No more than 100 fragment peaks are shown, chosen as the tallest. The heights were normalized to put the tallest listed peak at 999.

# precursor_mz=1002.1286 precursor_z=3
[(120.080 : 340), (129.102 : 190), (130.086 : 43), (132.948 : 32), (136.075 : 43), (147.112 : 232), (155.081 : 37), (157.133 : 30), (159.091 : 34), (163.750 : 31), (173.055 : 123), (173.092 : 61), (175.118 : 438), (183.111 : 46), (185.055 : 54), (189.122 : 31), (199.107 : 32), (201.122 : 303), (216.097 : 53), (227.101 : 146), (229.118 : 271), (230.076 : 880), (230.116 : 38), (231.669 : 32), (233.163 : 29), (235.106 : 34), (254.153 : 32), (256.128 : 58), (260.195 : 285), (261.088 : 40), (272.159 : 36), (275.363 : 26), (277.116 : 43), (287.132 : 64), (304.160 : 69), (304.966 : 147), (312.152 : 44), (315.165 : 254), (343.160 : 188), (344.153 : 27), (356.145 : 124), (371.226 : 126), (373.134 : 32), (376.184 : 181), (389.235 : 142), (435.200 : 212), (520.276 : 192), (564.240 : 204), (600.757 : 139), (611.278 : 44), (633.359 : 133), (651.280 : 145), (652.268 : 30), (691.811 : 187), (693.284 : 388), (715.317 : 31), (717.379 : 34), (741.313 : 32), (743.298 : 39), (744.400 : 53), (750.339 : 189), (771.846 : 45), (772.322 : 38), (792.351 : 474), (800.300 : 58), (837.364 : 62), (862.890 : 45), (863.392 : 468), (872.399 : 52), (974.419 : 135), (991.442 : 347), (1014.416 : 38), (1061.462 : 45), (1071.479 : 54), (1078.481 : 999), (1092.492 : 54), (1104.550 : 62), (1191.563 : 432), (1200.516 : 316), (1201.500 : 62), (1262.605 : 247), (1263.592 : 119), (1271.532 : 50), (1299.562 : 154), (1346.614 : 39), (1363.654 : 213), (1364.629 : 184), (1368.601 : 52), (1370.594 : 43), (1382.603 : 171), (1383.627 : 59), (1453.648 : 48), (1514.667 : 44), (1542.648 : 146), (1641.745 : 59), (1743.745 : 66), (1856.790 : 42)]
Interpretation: DGGLPEESAHVSSFEVTALSQAVEEMER (0.99)
Elemental formula: C126H198N34O49S
Error: -4.3 ppm
Matched intensity: 64%
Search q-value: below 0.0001
Order taken from the database: D1-G2, P5-V11, S12-E15
Annotation:
120.080 Imm-F
155.081 internal TA-H2O
173.055 b2+
173.092 internal TA
175.118 y1+
183.111 internal VT-H2O
199.107 internal PE-CO
201.122 internal VT
216.097 internal SQ
227.101 internal PE
229.118 internal EV
230.076 b3+
235.106 internal SF
261.088 internal EM
272.159 internal VTA
277.116 internal FE
287.132 y2-NH3+
304.160 y2+
315.165 a4+
343.160 b4+
356.145 internal PEE
376.184 internal FEV
435.200 y3+
564.240 y4+
693.284 y5+
771.846 b15++
792.351 y6+
862.890 b17-H2O++
863.392 y7+
974.419 y8-NH3+
991.442 y8+
1061.462 y9-NH3+
1078.481 y9+
1092.492 b11+
1191.563 y10+
1262.605 y11+
1346.614 y12-NH3+
1363.654 y12+
1514.667 a15+
1542.648 b15+
1641.745 b16+

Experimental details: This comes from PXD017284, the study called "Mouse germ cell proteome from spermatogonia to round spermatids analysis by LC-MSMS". Organism of origin: Mus musculus. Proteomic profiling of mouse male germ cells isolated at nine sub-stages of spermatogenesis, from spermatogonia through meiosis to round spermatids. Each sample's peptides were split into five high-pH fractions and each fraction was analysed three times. The enzyme used for digestion was trypsin. Spectra were acquired by HCD fragmentation; the instrument was Q Exactive HF.